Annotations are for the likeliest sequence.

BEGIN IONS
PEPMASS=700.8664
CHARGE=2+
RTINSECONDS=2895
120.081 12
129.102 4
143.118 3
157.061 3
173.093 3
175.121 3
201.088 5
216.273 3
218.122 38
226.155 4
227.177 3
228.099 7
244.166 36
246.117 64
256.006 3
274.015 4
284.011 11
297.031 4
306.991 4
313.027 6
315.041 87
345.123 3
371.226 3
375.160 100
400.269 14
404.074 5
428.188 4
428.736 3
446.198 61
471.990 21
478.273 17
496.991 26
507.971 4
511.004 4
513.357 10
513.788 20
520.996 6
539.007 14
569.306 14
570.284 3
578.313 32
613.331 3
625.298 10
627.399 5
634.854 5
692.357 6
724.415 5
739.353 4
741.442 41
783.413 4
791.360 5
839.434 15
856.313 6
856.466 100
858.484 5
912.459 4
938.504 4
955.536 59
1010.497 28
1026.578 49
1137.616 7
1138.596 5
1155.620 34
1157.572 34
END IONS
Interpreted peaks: 244.166 y2 +PK | 400.269 y3 +R | 513.357 y4 +L | 627.399 y5 +N | 741.442 y6 +N | 371.226 y6²⁺ | 856.466 y7 +D | 428.736 y7²⁺ | 955.536 y8 +V | 478.273 y8²⁺ | 1026.578 y9 +A | 513.788 y9²⁺ | 1155.620 y10 +E | 578.313 y10²⁺ | 634.854 y11²⁺ +I | 129.102 y1-H2O | 226.155 y2-H2O | 724.415 y6-NH3 | 839.434 y7-NH3 | 938.504 y8-NH3 | 1137.616 y10-H2O | 1138.596 y10-NH3 | 569.306 y10-H2O²⁺ | 570.284 b10-NH3²⁺ | 173.093 internal-EA-CO | 201.088 internal-EA
Proposed sequence: MIEAVDNNLRPK via the M+1 peak
Confidence in the match: good, 90%
Modifications: none | Calculated mass: 1398.7289 Da | Explained intensity: 45% | From protein: Anoctamin-6 (ANO6, Q4KMQ2) | Organism: Homo sapiens | Order not shown by the fragments: P11-K12

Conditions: Derived from Homo sapiens. Proteolytic enzyme: trypsin. Precursor fragmentation: HCD.